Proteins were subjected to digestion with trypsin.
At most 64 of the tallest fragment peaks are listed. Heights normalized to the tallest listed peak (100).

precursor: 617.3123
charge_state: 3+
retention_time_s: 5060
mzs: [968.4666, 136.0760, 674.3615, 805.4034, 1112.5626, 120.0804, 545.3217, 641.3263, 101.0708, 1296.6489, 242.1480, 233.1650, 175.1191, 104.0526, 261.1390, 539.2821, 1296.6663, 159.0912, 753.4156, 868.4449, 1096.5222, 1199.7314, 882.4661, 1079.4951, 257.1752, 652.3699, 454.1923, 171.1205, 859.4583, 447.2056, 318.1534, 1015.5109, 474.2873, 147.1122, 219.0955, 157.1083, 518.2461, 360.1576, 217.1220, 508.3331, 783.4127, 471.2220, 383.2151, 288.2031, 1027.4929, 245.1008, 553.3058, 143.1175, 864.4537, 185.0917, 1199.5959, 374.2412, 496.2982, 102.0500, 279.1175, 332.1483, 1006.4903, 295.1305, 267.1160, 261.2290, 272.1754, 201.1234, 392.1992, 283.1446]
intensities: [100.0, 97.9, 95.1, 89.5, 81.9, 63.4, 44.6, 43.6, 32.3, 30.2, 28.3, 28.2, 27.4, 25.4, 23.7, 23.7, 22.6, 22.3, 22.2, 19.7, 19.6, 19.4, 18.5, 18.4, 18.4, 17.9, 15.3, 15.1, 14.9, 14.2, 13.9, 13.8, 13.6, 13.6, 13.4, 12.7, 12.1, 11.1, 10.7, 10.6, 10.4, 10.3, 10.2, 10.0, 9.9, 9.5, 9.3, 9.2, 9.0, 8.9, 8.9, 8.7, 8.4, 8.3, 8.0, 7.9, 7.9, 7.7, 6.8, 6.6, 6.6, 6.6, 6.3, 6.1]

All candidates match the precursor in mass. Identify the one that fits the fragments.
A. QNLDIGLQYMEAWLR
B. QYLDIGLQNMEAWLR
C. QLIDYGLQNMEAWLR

The answer is A.

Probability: 0.98
Labelled peaks: 101.0708: a1; 104.0526: M immonium; 136.0760: Y immonium; 157.1083: y1-H2O; 159.0912: W immonium; 175.1191: y1; 242.1480: int LQ; 288.2031: y2; 454.1923: b4-NH3; 471.2220: b4; 474.2873: y3; 545.3217: y4; 641.3263: b6; 674.3615: y5; 805.4034: y6; 864.4537: b8-H2O; 882.4661: b8; 968.4666: y7; 1079.4951: y8-NH3; 1096.5222: y8